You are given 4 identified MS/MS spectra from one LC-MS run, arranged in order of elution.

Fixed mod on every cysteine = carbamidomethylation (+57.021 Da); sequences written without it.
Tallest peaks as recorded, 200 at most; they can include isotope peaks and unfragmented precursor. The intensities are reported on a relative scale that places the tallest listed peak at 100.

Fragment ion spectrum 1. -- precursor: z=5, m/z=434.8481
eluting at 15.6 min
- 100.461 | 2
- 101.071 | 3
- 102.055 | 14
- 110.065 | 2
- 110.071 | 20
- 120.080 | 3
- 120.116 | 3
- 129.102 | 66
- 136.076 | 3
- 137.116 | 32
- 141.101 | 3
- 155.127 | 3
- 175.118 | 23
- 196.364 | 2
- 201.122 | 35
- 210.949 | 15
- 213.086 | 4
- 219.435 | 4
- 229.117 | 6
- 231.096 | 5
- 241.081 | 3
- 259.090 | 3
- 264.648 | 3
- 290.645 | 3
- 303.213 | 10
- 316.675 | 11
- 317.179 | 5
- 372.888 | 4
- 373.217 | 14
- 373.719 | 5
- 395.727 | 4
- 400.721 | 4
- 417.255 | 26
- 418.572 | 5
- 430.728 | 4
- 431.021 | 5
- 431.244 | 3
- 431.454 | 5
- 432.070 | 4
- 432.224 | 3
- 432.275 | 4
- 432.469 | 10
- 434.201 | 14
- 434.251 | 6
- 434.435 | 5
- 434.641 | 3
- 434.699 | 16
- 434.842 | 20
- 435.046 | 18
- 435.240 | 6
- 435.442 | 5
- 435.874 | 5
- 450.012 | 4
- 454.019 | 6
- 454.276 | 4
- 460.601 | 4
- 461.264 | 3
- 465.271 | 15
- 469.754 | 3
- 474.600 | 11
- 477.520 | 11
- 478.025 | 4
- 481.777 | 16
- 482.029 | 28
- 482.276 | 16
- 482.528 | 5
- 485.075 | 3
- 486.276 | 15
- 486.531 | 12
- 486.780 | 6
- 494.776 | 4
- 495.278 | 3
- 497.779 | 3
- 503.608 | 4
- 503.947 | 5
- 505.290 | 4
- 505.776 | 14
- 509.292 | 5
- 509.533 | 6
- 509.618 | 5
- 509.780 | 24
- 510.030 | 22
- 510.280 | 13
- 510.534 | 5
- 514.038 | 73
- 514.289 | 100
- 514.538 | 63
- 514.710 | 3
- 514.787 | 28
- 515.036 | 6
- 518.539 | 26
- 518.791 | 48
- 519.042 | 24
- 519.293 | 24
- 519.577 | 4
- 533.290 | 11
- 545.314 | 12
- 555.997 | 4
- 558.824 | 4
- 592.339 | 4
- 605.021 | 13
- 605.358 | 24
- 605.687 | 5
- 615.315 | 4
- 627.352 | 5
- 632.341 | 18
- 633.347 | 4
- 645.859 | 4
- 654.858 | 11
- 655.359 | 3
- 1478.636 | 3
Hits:
1. VEEFKRKHKKDISQNKR, probability 0.99
Molecular formula: C94H160N32O27
Theoretical neutral mass: 2169.2131 Da
Matched intensity: 29%
Assigned peaks:
mz,ion
175.118,y1
303.213,y2
417.255,y3
545.314,y4
632.341,y5
316.675,y5++
373.217,y6++
430.728,y7++
494.776,y8++
558.824,y9++
372.888,y9+++
627.352,y10++
418.572,y10+++
461.264,y11+++
555.997,y13+++
605.021,y14+++
229.117,b2
264.648,y4-NH3++
615.315,b5-H2O
518.791,b8-H2O++
201.122,a2
431.244,precursor-H2O^5
101.071,imm(Q)
102.055,imm(E)
110.071,imm(H)
120.080,imm(F)
317.179,y5++ M+1
373.719,y6++ M+1
495.278,y8++ M+1
519.293,b8-H2O++ M+1
605.358,y14+++ M+1
605.687,y14+++ M+2
633.347,y5 M+1

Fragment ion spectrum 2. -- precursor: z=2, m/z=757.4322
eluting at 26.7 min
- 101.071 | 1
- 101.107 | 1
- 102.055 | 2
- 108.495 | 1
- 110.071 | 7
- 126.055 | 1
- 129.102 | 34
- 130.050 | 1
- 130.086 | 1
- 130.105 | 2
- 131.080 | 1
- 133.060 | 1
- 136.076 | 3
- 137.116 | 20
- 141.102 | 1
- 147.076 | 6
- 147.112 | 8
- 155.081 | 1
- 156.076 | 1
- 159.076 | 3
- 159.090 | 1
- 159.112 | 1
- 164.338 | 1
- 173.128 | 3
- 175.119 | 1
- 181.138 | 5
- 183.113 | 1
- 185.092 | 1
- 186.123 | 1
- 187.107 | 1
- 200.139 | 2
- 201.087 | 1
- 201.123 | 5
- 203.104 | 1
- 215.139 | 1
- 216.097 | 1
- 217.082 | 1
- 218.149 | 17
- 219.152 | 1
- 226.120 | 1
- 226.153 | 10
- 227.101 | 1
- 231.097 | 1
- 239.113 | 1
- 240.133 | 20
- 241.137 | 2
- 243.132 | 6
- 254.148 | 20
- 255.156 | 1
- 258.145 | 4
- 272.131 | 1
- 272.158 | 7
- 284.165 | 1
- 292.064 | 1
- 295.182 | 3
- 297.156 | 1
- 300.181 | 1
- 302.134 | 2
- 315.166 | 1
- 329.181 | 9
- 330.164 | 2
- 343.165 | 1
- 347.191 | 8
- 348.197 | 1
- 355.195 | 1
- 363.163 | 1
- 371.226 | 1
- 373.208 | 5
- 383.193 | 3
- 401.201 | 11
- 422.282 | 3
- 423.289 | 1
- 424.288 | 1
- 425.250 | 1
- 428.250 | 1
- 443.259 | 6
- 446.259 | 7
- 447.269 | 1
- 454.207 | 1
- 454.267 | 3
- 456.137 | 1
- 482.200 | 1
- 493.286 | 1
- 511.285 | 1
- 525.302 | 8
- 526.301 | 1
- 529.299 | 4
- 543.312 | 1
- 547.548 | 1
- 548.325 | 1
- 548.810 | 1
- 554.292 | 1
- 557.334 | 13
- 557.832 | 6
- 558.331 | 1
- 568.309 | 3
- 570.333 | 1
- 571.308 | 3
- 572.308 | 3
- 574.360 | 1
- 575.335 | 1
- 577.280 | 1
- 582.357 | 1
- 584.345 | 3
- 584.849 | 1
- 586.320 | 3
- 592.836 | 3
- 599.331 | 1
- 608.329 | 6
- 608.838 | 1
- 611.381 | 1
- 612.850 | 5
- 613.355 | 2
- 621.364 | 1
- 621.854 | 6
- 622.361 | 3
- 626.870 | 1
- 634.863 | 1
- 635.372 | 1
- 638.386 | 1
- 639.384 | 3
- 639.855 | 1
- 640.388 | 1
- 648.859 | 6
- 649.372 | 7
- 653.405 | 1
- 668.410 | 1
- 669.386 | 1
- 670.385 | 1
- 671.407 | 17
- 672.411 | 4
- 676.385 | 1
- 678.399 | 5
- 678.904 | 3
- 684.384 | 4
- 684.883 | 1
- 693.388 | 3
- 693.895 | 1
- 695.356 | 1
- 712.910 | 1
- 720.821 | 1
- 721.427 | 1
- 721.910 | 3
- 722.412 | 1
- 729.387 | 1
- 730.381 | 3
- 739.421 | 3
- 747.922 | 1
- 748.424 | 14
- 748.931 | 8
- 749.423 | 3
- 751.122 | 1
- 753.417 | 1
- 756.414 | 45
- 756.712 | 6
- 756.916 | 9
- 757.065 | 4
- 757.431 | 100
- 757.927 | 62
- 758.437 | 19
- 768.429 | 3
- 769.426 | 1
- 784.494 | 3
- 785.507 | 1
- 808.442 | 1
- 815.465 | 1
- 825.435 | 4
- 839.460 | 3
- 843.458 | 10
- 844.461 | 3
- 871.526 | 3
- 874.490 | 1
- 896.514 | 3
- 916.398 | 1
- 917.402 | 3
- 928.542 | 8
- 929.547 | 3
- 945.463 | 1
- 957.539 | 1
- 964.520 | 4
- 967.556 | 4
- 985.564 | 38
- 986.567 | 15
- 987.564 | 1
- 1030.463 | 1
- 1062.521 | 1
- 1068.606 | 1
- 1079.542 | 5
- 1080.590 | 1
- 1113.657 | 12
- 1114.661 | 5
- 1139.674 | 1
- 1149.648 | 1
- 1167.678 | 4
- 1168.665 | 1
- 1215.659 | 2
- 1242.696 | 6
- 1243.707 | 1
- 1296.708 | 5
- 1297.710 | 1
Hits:
1. ASIEKGGSLPKVEAK, probability 0.99
Molecular formula: C66H116N18O22
Theoretical neutral mass: 1512.8512 Da
Matched intensity: 71%
Assigned peaks:
mz,ion
147.112,y1
218.149,y2
347.191,y3
446.259,y4
574.360,y5
671.407,y6
784.494,y7
871.526,y8
928.542,y9
985.564,y10
493.286,y10++
1113.657,y11
557.334,y11++
1242.696,y12
621.854,y12++
678.399,y13++
721.910,y14++
159.076,b2
272.158,b3
401.201,b4
529.299,b5
586.320,b6
730.381,b8
843.458,b9
1068.606,b11
1167.678,b12
584.345,b12++
1296.708,b13
648.859,b13++
684.384,b14++
129.102,y1-H2O
130.086,y1-NH3
200.139,y2-H2O
201.123,y2-NH3
329.181,y3-H2O
330.164,y3-NH3
428.250,y4-H2O
653.405,y6-H2O
967.556,y10-H2O
548.325,y11-H2O++
548.810,y11-NH3++
612.850,y12-H2O++
669.386,y13-H2O++
712.910,y14-H2O++
254.148,b3-H2O
383.193,b4-H2O
511.285,b5-H2O
568.309,b6-H2O
825.435,b9-H2O
1149.648,b12-H2O
575.335,b12-H2O++
639.855,b13-H2O++
131.080,a2
373.208,a4
815.465,a9
1139.674,a12
748.424,precursor-H2O++
757.431,precursor++
186.123,int. KG
201.087,int. EA
215.139,int. IE-CO
226.153,int. PK
240.133,int. EK-H2O
243.132,int. IE
258.145,int. EK
297.156,int. EKG-H2O
315.166,int. EKG
355.195,int. GSLP
371.226,int. IEK
454.267,int. PKVE
525.302,int. PKVEA
101.107,imm(K)
102.055,imm(E)
130.105,y1-H2O M+1
219.152,y2 M+1
241.137,int. EK-H2O M+1
348.197,y3 M+1
526.301,int. PKVEA M+1
557.832,y11++ M+1
558.331,y11++ M+2
584.849,b12++ M+1
613.355,y12-H2O++ M+1
622.361,y12++ M+1
672.411,y6 M+1
678.904,y13++ M+1
684.883,b14++ M+1
722.412,y14++ M+1
748.931,precursor-H2O++ M+1
757.927,precursor++ M+1
844.461,b9 M+1
929.547,y9 M+1
986.567,y10 M+1
987.564,y10 M+2
1114.661,y11 M+1
1243.707,y12 M+1
1297.710,b13 M+1

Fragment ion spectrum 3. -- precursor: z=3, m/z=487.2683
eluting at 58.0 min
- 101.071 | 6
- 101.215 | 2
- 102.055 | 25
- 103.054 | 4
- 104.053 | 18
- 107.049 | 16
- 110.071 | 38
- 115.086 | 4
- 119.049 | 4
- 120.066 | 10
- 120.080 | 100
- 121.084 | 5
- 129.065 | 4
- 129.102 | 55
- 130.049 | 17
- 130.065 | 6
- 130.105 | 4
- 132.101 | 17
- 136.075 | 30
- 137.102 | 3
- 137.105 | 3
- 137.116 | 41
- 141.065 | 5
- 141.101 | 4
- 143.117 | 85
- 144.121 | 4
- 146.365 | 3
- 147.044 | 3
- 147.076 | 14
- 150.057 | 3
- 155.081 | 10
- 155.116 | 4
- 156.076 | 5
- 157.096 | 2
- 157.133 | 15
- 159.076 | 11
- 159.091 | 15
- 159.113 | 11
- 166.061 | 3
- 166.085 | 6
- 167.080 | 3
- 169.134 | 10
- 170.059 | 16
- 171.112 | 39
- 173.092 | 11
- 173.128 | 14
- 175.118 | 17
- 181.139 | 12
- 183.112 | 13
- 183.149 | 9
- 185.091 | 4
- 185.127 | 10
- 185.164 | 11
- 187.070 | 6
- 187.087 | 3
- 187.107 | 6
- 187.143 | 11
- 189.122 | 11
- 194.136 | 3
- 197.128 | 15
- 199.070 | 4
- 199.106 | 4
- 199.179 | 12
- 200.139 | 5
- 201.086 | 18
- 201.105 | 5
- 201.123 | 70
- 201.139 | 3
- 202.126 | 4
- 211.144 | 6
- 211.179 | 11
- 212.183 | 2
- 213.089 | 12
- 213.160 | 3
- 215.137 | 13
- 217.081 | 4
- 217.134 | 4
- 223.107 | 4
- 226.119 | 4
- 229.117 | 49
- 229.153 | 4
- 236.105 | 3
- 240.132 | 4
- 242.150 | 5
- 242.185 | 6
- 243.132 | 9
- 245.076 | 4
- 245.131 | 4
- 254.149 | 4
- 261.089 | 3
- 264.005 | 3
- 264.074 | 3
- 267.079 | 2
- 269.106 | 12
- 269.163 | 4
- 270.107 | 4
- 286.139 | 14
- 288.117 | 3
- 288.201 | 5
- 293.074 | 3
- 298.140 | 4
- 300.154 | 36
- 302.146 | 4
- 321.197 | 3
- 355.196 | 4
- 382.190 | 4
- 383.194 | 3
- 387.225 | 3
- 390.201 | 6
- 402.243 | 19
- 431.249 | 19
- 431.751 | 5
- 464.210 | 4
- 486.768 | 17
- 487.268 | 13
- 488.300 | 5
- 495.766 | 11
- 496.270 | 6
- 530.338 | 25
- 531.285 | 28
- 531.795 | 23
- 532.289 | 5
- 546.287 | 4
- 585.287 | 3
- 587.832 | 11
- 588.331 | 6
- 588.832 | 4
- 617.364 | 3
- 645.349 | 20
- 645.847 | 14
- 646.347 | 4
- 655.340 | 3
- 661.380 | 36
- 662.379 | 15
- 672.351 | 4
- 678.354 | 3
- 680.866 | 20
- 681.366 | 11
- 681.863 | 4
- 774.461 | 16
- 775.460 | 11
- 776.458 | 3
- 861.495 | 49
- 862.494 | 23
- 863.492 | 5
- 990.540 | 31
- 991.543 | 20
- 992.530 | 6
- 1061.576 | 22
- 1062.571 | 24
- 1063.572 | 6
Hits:
1. VADLAESIMKNLR, probability 0.99
Molecular formula: C62H110N18O20S
Theoretical neutral mass: 1458.7864 Da
Matched intensity: 41%
Assigned peaks:
mz,ion
175.118,y1
288.201,y2
402.243,y3
530.338,y4
661.380,y5
774.461,y6
861.495,y7
431.249,y7++
990.540,y8
495.766,y8++
1061.576,y9
531.285,y9++
587.832,y10++
645.349,y11++
680.866,y12++
171.112,b2
286.139,b3
672.351,y12-NH3++
143.117,a2
487.268,precursor+++
270.107,int. AES-H2O
288.117,int. AES
300.154,int. ADL
102.055,imm(E)
104.053,imm(M)
144.121,a2 M+1
431.751,y7++ M+1
496.270,y8++ M+1
588.331,y10++ M+1
588.832,y10++ M+2
645.847,y11++ M+1
646.347,y11++ M+2
662.379,y5 M+1
681.366,y12++ M+1
681.863,y12++ M+2
775.460,y6 M+1
776.458,y6 M+2
862.494,y7 M+1
863.492,y7 M+2
991.543,y8 M+1
1062.571,y9 M+1
1063.572,y9 M+2

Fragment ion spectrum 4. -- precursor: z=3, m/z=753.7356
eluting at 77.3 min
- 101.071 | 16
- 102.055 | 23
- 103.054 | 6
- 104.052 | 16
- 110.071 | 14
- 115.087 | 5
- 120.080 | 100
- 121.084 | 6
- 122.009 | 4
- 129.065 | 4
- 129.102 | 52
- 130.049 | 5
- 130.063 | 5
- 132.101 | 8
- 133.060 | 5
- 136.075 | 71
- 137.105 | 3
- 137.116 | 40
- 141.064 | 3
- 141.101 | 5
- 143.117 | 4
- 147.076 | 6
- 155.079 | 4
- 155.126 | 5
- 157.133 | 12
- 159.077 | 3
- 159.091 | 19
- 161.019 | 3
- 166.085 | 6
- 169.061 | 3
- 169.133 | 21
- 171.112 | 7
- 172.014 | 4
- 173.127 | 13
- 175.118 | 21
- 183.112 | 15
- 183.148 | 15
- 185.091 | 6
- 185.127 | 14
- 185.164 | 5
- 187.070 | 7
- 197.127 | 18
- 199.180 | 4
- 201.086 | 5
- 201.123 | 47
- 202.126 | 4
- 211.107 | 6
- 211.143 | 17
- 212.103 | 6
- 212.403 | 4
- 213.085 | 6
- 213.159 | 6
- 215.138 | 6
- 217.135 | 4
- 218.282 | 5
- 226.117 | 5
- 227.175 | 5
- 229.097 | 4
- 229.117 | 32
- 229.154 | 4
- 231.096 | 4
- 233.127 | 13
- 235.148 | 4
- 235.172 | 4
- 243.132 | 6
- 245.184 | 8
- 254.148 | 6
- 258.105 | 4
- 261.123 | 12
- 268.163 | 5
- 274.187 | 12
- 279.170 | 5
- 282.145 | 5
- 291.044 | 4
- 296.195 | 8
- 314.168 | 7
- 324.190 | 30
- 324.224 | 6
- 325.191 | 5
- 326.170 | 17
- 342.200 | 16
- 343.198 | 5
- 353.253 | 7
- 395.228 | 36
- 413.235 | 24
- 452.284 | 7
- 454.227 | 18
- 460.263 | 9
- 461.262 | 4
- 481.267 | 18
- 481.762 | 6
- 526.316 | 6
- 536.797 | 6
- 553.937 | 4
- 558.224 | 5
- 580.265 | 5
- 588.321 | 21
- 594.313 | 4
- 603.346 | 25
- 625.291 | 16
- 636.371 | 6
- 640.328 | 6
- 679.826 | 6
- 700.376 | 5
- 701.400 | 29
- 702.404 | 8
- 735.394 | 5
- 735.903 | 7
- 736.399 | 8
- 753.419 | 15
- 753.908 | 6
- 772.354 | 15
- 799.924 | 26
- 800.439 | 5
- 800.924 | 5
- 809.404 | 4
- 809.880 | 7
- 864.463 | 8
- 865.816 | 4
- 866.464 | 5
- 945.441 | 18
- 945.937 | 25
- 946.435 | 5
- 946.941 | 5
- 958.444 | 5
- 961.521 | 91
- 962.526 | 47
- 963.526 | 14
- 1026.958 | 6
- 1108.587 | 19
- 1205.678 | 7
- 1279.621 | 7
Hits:
1. EVIALPVEQGNFPYLQWVR selected as M+1, probability 0.90
Molecular formula: C107H160N26O28
Theoretical neutral mass: 2257.1895 Da
Matched intensity: 58%
Assigned peaks:
mz,ion
175.118,y1
274.187,y2
460.263,y3
588.321,y4
701.400,y5
864.463,y6
961.521,y7
481.267,y7++
1108.587,y8
640.328,y10++
229.117,b2
342.200,b3
413.235,b4
526.316,b5
809.404,y13-H2O++
211.107,b2-H2O
324.190,b3-H2O
395.228,b4-H2O
102.055,a1
201.123,a2
157.133,int. IA-CO
169.133,int. PV-CO
183.148,int. LP-CO
185.127,int. IA
185.164,int. VI-CO
197.127,int. PV
211.143,int. LP
213.159,int. VI
233.127,int. PY-CO
258.105,int. EQ
261.123,int. PY
326.170,int. PVE
454.227,int. PVEQ
625.291,int. PVEQGN
101.071,imm(Q)
120.080,imm(F)
136.075,imm(Y)
159.091,imm(W)
121.084,imm(F) M+1
202.126,a2 M+1
325.191,b3-H2O M+1
702.404,y5 M+1
962.526,y7 M+1
963.526,y7 M+2

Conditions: Sample: Homo sapiens. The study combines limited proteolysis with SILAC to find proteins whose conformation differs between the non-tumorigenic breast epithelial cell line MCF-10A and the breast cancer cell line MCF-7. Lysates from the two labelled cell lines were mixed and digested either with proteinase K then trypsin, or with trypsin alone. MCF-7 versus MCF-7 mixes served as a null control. Experimental condition: material: cell lysate; method: SILAC, Q Exactive; silac pair: MCF-10A vs MCF-7. Spectra were acquired by HCD fragmentation.